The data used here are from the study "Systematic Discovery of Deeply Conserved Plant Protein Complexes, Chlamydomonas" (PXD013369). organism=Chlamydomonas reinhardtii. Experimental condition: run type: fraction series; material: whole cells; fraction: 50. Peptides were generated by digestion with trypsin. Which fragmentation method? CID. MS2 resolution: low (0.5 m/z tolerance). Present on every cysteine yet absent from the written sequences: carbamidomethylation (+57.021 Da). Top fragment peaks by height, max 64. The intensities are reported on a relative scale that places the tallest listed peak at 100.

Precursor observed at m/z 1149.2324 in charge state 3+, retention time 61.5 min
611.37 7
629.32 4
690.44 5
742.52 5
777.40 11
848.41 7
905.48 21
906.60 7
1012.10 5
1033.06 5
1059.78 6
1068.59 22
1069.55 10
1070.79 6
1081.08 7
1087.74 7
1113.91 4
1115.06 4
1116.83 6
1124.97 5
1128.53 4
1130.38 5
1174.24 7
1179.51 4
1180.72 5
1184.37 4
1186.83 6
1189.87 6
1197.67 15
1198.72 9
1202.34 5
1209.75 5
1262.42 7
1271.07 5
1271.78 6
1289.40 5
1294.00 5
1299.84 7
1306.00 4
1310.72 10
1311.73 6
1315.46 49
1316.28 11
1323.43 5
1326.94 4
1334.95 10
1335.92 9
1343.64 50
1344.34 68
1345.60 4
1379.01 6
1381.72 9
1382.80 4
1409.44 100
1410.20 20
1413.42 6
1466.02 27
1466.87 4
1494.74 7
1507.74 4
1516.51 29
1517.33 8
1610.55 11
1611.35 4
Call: LLGMTIMGPNAGEMIHEGVLALEYGASSEDIAR (99%)
Chemical formula: C148H241N39O49S3
Calculated monoisotopic mass: 3444.6727 Da
Precursor mass error: +0.8 ppm
Matched intensity: 64%
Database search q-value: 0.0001
Protein: Dihydrolipoyl dehydrogenase (CHLRE_18g749847v5, A8J1T4)
Protein positions: 443-475
Neutral mass: 3444.675 Da
Order taken from the database: G3-M4, P9-N10, G12-E13, M14-V19, S28-R33
Fragment assignments:
1409.44  y27^2
1343.64  y26^2
1315.46  y25^2
1516.51  y29^2
1466.02  y28^2
1068.59  y10
905.48  y9
1197.67  y11
1610.55  y31^2
777.40  y7
1310.72  y12
1334.95  y26-H2O^2 or b26^2
1069.55  y10+i
1381.72  y13
1198.72  y11+i
611.37  b6-H2O
906.60  y9+i
848.41  y8
1494.74  y14
1174.24  y22^2
1081.08  y20^2
1299.84  b25^2
1189.87  b23^2
1311.73  y12+i
690.44  y6
1033.06  b20^2
1209.75  y23^2
742.52  b7-H2O
629.32  b6
1382.80  y13+i